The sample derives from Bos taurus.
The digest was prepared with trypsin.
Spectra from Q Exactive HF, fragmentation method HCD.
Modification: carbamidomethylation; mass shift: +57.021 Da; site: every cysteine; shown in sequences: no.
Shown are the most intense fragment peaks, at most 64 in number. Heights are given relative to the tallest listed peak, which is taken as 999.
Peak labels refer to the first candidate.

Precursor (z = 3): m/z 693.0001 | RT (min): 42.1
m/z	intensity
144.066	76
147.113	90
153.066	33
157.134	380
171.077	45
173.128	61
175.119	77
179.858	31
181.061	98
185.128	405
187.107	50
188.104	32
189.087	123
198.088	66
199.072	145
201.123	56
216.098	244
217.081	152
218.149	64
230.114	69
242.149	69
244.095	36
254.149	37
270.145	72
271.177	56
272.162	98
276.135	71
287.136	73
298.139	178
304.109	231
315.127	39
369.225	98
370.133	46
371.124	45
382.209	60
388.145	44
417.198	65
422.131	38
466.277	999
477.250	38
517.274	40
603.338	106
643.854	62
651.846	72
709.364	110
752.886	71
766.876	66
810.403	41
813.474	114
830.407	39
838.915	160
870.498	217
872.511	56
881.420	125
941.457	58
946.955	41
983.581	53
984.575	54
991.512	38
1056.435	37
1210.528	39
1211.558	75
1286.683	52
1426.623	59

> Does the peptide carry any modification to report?
Yes. What should be reported: deamidation on N7.

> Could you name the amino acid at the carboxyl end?
Lysine, symbol K.

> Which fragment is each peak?
y1 147.113
y2 218.149
y4 477.250
y12(2+) 651.846
y13(2+) 709.364
y14(2+) 766.876
y16(2+) 881.420
b2 217.081
b4 417.198
y2-NH3 201.123
b2-H2O 199.072
b3-H2O 298.139
a2 189.087

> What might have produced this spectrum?
* DTVTQDN(+0.98)GIRPSSLDQMAK | almost certain, 98%